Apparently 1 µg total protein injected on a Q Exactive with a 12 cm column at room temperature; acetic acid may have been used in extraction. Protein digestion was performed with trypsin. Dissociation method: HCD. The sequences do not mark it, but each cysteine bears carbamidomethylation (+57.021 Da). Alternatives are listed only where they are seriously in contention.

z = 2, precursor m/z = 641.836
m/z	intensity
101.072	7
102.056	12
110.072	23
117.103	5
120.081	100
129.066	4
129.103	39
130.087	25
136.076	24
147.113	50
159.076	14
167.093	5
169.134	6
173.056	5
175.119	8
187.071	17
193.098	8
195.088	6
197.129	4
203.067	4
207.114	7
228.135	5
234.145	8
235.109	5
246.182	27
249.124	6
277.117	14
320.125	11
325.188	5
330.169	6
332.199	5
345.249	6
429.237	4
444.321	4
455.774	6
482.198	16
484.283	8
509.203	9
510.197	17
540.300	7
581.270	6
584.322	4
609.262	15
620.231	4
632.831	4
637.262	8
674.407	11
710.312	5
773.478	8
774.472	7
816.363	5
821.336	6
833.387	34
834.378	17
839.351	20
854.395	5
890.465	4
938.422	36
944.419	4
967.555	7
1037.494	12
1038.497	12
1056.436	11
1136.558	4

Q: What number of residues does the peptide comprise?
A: A total of 12 residues.

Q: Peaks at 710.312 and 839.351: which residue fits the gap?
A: The two peaks differ by 129.039; this matches glutamate (E), residue mass 129.043.

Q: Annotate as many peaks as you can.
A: 147.113 is y1, 246.182 is y2, 345.249 is y3, 444.321 is y4, 674.407 is y6, 773.478 is y7, 455.774 is y8++, 967.555 is y9, 484.283 is y9++, 584.322 is y11++, 187.071 is b2, 510.197 is b5, 609.262 is b6, 710.312 is b7, 839.351 is b8, 938.422 is b9, 1037.494 is b10, 1136.558 is b11, 129.103 is y1-H2O, 130.087 is y1-NH3, 821.336 is b8-H2O, 159.076 is a2, 482.198 is a5, 581.270 is a6, 632.831 is precursor-H2O++, 167.093 is internal GH-CO, 195.088 is internal GH, 330.169 is internal VTE, 429.237 is internal VTEV, 102.056 is Imm-E, 110.072 is Imm-H, 1038.497 is b10 13C

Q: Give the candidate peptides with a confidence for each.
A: DAEGHVTEVVVK [99%]

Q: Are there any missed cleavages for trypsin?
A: Zero missed sites.

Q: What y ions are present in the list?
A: y1, y2, y3, y4, y6, y7, y8, y9 and y11.

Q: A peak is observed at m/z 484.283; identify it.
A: The ion at m/z 484.283 is y9++, corresponding to the last 9 residues (GHVTEVVVK), charge 2+.

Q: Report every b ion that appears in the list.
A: b2, b5, b6, b7, b8, b9, b10 and b11.